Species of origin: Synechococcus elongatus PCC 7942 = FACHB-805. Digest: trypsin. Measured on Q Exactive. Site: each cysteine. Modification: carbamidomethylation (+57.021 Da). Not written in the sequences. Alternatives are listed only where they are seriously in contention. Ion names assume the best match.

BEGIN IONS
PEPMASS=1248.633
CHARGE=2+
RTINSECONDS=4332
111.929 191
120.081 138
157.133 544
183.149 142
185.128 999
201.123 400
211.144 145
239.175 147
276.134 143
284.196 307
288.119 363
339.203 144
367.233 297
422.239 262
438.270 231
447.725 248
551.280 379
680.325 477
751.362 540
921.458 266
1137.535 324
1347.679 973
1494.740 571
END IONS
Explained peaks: y3 at 422.239; y4 at 551.280; y5 at 680.325; y6 at 751.362; y8 at 921.458; y10 at 1137.535; y12 at 1347.679; y13 at 1494.740; b2 at 185.128; b3 at 284.196; b4-H2O at 367.233; b5-H2O at 438.270; a2 at 157.133; internal PI-CO at 183.149; internal VT at 201.123; internal PI at 211.144; internal FQ at 276.134; internal TAD at 288.119; immonium F at 120.081
Sequence: ALVTADGSSTVFPISEAVAEEFQK
P(correct): 0.90
PTMs: none | Molecular formula: C111H174N26O39 | Explained intensity: 91% | Cleavages seen: 10 of 23 | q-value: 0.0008 | Protein match: Protein SphX (sphX, P39665) | Organism: Synechococcus elongatus | Residues whose order the peaks leave open: A1-L2, T4-V11, P13-I14, S15-E16, A17-V18, F22-K24